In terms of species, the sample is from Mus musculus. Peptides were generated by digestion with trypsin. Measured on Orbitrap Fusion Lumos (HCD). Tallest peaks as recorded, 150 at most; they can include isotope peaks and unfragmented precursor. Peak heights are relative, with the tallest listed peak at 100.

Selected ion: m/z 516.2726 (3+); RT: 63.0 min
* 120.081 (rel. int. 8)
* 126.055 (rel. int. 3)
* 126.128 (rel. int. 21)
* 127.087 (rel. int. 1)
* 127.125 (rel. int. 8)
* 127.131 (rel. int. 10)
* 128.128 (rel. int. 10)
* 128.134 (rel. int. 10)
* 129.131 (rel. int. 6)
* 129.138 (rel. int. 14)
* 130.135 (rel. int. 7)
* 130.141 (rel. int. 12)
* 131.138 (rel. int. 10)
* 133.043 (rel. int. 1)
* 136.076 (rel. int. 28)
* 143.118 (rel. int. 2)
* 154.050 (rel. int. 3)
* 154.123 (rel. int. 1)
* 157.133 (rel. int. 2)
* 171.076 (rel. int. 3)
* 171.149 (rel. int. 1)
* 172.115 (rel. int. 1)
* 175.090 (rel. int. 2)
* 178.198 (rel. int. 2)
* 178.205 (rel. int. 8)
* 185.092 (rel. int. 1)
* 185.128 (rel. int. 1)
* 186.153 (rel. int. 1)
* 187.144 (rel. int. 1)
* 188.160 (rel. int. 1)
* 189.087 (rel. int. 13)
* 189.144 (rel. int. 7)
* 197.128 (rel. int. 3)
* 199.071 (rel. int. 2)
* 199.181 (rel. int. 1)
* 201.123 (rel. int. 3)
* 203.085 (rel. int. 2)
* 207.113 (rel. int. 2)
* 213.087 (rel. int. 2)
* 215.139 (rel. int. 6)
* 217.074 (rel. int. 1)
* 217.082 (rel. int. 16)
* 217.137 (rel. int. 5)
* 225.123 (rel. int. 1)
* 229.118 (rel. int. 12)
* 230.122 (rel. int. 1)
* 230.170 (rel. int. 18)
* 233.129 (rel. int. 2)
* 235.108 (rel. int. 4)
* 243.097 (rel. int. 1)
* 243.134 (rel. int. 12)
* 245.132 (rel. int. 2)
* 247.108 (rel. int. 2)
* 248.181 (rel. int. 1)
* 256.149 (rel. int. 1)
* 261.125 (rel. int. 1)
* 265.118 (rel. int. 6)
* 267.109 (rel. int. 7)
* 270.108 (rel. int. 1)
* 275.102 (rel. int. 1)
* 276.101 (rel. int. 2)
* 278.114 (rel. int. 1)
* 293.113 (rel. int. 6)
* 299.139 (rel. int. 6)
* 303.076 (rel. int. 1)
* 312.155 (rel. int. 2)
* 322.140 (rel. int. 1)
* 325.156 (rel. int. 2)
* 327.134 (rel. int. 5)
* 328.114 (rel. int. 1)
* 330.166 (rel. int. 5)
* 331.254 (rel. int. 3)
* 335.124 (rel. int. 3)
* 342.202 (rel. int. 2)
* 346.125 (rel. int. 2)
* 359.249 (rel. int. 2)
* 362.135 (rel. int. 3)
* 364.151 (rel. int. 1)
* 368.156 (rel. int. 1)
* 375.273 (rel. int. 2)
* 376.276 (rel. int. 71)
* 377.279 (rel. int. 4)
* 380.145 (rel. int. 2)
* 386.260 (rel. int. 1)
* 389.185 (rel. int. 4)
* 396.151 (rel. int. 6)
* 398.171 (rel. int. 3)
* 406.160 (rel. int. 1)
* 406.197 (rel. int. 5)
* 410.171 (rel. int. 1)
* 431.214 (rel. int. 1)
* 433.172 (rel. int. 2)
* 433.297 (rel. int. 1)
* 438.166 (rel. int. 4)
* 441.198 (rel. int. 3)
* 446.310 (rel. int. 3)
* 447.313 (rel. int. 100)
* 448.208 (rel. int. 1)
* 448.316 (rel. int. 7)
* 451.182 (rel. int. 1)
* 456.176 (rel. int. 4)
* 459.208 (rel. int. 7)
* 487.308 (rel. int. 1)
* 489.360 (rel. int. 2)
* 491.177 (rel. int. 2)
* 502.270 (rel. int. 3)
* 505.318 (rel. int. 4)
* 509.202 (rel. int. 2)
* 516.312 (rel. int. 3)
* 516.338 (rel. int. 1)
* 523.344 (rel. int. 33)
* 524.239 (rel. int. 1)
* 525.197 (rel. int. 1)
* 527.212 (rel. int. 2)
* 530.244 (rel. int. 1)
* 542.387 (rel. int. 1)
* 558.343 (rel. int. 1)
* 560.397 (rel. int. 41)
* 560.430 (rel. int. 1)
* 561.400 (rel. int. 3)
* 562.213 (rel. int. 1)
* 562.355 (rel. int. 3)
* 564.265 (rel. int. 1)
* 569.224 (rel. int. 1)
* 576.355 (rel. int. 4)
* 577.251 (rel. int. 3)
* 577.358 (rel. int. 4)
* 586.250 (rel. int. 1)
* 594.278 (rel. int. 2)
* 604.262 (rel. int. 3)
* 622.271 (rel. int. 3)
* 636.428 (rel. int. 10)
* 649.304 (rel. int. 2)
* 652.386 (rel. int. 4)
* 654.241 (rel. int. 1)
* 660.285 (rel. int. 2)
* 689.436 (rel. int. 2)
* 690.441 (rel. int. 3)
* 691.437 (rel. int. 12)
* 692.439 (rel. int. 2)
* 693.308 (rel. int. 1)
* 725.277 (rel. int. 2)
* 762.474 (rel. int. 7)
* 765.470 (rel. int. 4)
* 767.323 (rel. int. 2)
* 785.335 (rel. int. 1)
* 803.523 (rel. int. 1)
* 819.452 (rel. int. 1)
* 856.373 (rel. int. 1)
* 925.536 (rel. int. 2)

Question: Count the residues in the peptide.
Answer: Residue count: 11.

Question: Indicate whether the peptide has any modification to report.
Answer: Yes, this peptide carries a TMT 6/10/11-plex tag on K11.

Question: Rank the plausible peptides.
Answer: SEIEYYAMLAK[TMT6plex] (very strong, 99%)

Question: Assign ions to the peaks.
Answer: 447.313 = y2; 376.276 = y1; 560.397 = y3; 136.076 = imm Y; 126.128 = reporter; 230.170 = tag ion; 217.082 = b2; 129.138 = reporter; 189.087 = a2; 130.141 = reporter; 691.437 = y4; 243.134 = internal EI; 131.138 = reporter; 128.134 = reporter; 128.128 = reporter; 127.131 = reporter; 127.125 = reporter; 130.135 = reporter; 762.474 = y5; 448.316 = y2 iso1; 459.208 = b4; 293.113 = internal EY; 299.139 = internal YY-CO; 215.139 = internal EI-CO; 129.131 = reporter; 265.118 = internal EY-CO; 406.197 = internal IEY; 327.134 = internal YY; 330.166 = b3; 217.137 = internal ML-CO; 438.166 = internal EYY-H2O; 456.176 = internal EYY; 235.108 = internal YA; 377.279 = y1 iso1; 622.271 = b5; 398.171 = internal YYA; 604.262 = b5-H2O; 441.198 = b4-H2O; 561.400 = y3 iso1; 527.212 = internal EYYA; 312.155 = b3-H2O; 925.536 = y6; 359.249 = y1-NH3; 157.133 = internal LA-CO; 203.085 = internal AM; 207.113 = internal YA-CO; 199.071 = b2-H2O; 692.439 = y4 iso1; 594.278 = a5; 245.132 = internal ML; 175.090 = internal AM-CO; 767.323 = b6-H2O; 431.214 = a4; 785.335 = b6; 185.128 = internal LA; 225.123 = internal EI-H2O; 856.373 = b7; 542.387 = y3-H2O; 275.102 = internal EY-H2O

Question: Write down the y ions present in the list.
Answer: y1, y2, y3, y4, y5 and y6.

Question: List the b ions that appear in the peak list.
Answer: b2, b3, b4, b5, b6 and b7.